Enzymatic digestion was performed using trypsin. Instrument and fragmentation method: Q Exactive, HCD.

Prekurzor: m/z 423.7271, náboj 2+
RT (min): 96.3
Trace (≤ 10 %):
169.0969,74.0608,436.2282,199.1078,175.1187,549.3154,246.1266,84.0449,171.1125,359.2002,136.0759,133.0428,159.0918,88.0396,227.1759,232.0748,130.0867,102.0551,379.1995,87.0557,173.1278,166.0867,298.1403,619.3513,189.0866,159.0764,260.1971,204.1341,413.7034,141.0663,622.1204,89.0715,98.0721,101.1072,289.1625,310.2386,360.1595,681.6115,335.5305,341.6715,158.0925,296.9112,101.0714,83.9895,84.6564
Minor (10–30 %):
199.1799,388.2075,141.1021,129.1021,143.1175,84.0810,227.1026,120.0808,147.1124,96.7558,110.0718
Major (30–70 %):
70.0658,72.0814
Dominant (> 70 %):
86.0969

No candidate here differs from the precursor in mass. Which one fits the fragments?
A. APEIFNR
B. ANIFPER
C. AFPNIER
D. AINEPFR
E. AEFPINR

Pick A, APEIFNR.

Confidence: 0.98
Interpreted peaks: 70.0658 -> immonium P, 84.0449 -> immonium E-H2O, 86.0969 -> immonium L/I, 87.0557 -> immonium N, 102.0551 -> immonium E, 120.0808 -> immonium F, 141.1021 -> a2, 158.0925 -> y1-NH3, 169.0969 -> b2, 175.1187 -> y1, 199.1078 -> internal PE-CO, 227.1026 -> internal PE, 289.1625 -> y2, 298.1403 -> b3, 379.1995 -> y6-H2O++, 388.2075 -> y6++, 436.2282 -> y3, 549.3154 -> y4